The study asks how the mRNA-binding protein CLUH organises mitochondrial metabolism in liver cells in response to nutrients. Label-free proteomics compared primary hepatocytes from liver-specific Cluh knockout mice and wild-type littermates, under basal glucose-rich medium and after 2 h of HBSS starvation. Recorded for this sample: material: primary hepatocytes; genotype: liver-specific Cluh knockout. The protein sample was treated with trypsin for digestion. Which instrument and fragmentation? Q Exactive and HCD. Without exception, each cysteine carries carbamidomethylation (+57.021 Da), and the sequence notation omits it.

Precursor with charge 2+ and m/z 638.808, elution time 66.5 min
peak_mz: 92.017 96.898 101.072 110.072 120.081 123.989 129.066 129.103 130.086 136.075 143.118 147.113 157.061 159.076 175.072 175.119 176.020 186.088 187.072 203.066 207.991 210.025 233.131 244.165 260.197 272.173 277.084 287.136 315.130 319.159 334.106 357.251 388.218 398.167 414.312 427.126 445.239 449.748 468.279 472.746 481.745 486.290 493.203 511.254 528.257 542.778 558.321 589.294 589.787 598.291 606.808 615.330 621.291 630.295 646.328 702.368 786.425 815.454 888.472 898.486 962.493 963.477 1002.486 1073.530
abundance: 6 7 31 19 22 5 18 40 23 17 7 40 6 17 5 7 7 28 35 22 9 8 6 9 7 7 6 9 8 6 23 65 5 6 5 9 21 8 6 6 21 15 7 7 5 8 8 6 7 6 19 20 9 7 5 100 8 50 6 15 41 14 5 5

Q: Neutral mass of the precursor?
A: 1275.601 Da, i.e. (m/z − 1.00728) × 2.

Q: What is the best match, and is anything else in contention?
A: GAGEM(ox)LSEEPLK
Reliability: near certain
Not ruled out: none found

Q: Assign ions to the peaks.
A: 101.072 a2 | 129.066 b2 | 129.103 y1-H2O | 130.086 y1-NH3 | 147.113 y1 | 159.076 internal GE-CO | 186.088 b3 | 187.072 internal GE | 260.197 y2 | 277.084 internal EM(ox) | 287.136 a4 | 315.130 b4 | 334.106 internal GEM(ox) | 357.251 y3 | 398.167 b5-CH4SO | 449.748 y8-CH4SO(2+) | 468.279 y4-H2O | 472.746 y8-H2O(2+) | 481.745 y8(2+) | 486.290 y4 | 511.254 b6-CH4SO | 606.808 prec-CH4SO(2+) | 615.330 y5 | 630.295 prec-NH3(2+) | 702.368 y6 | 815.454 y7 | 898.486 y8-CH4SO | 962.493 y8 | 1073.530 y9-H2O

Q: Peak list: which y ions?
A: y1, y2, y3, y4, y5, y6, y7 and y8.